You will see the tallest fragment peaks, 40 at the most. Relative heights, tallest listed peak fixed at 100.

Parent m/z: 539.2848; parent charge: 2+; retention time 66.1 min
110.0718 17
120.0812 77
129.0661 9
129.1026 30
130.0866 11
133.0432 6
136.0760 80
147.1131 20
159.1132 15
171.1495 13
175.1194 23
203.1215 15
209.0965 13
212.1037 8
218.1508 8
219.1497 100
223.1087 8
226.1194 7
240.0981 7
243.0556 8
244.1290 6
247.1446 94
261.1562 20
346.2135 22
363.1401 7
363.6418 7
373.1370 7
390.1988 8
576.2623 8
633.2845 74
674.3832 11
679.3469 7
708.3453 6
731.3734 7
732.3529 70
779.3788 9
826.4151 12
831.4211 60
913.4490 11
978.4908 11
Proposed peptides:
* VFVVGGEENK	high, 99%
Chemical formula: C48H76N12O16; Calculated mass: 1076.5502 Da; Precursor error: +4.5 ppm; Intensity explained: 67%; Protein: Pentraxin-related protein PTX3 (PTX3, P26022); Residues whose order the peaks leave open: G6-E7
Assignments: Imm-F 120.0812, y1-H2O 129.1026, y1-NH3 130.0866, y1 147.1131, a2 219.1497, y2-NH3 244.1290, b2 247.1446, y2 261.1562, b3 346.2135, int(EEN) 373.1370, y3 390.1988, y5 576.2623, y6 633.2845, y7 732.3529, y8 831.4211, b9-H2O 913.4490, y9 978.4908

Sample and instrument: This sample is of Homo sapiens origin. Recorded for this sample: material: stimulated saliva; extract: LysC and trypsin digest; method: nano-LC C18 reversed phase, Q Exactive HF, top12 DDA HCD. Which fragmentation method? HCD.